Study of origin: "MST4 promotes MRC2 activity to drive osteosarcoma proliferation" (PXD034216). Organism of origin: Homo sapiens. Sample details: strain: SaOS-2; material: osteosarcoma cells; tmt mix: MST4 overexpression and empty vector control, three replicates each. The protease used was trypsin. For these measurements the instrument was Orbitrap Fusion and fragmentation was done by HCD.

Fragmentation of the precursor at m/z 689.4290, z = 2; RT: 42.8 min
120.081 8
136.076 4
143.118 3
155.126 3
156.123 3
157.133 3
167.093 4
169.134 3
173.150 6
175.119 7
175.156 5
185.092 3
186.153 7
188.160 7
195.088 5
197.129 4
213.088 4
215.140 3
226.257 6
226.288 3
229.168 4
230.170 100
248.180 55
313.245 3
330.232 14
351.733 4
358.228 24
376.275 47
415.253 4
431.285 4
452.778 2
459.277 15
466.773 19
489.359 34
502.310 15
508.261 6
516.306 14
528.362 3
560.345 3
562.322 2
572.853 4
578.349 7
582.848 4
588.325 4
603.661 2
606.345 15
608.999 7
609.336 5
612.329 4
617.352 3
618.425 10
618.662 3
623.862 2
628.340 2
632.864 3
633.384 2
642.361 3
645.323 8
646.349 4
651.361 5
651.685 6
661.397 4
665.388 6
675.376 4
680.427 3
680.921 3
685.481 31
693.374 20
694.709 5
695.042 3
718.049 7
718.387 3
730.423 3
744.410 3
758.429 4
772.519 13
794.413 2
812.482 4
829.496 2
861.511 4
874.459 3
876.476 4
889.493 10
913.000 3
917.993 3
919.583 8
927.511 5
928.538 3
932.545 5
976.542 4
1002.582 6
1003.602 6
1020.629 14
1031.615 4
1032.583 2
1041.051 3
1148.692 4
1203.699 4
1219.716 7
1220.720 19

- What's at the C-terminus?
  Lysine (K).

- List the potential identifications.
  (tmt)-QTFSPVLK(tmt) (prob. 0.99)

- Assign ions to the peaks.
  376.28 = y1+ +K(tmt), 489.36 = y2+ +L, 685.48 = y4+ +PV, 772.52 = y5+ +S, 919.58 = y6+ +F, 1020.63 = y7+ +T, 358.23 = b1+ +(tmt)-Q, 459.28 = b2+ +T, 606.35 = b3+ +F, 693.37 = b4+ +S, 889.49 = b6+ +PV, 1002.58 = b7+ +L, 1003.60 = y7-NH3+, 502.31 = y7-NH3++, 330.23 = a1+, 431.29 = a2+, 578.35 = a3+, 680.43 = prec-H2O++, 680.92 = prec-NH3++, 120.08 = immonium F, 230.17 = whole tag

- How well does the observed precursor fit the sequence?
  Theoretical m/z 689.4289; mass error +0.1 ppm.

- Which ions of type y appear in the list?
  y1, y2, y4, y5, y6 and y7.